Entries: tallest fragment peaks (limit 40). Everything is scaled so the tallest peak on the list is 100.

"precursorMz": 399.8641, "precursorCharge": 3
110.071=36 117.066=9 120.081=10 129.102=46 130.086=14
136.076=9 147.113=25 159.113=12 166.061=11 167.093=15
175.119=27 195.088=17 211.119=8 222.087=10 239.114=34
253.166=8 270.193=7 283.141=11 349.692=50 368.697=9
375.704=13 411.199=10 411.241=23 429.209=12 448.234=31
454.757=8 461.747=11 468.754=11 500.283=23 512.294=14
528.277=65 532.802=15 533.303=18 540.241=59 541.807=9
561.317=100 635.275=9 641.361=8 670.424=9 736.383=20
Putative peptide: SGMSVSHSHIR - 0.60
Observed mass: 1196.570 Da
What each peak is:
m/z 110.07: imm H
m/z 175.12: y(1)
m/z 736.38: y(6)
m/z 512.29: y(4)
m/z 461.75: y(8)²⁺
m/z 368.70: y(6)²⁺
m/z 117.07: a(2)
m/z 270.19: y(2)-H2O

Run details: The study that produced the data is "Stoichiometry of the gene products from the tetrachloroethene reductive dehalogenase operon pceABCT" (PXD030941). The material is from Dehalobacter restrictus. The enzyme used for digestion was trypsin. The fragmentation method was HCD, and the measurements were made on Orbitrap Exploris 480.